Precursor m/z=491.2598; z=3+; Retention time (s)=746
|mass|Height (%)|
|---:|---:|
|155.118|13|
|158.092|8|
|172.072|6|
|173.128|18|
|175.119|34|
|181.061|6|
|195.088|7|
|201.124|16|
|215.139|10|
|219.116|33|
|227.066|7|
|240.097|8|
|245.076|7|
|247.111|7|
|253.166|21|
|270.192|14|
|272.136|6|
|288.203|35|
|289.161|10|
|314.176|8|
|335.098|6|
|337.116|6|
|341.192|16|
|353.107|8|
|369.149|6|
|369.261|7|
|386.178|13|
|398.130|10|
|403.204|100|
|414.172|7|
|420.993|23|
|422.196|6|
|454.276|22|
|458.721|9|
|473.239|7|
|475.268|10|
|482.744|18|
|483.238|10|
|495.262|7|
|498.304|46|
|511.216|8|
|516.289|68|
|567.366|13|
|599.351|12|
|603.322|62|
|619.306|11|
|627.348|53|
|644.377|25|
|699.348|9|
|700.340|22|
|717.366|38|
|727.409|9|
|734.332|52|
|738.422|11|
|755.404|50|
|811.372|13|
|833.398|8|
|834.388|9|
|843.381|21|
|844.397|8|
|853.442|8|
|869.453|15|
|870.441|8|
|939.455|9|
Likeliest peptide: IRVEEQNSLNNR, 99%
Elemental formula: C59H102N22O22; Precursor mass error: +2.5 ppm; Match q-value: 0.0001; Precursor neutral mass: 1470.758 Da; Residues whose order the peaks leave open: I1-R2
Fragment annotation: 175.119 [y1] | 289.161 [y2] | 403.204 [y3] | 516.289 [y4] | 603.322 [y5] | 717.366 [y6] | 270.192 [b2] | 369.261 [b3] | 498.304 [b4] | 627.348 [b5] | 314.176 [b5++] | 755.404 [b6] | 869.453 [b7] | 158.092 [y1-NH3] | 272.136 [y2-NH3] | 386.178 [y3-NH3] | 699.348 [y6-H2O] | 700.340 [y6-NH3] | 253.166 [b2-NH3] | 939.455 [b8-NH3] | 599.351 [a5] | 727.409 [a6] | 173.128 [int(SL-CO)] | 201.124 [int(SL)]

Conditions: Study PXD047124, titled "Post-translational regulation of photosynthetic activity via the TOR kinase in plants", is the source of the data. The sample was sourced from Nicotiana benthamiana. The sample: material: leaf; treatment: biotin labelling; extract: streptavidin enrichment of biotinylated proteins. Digestion of the proteins employed trypsin. Measured on Q Exactive (HCD).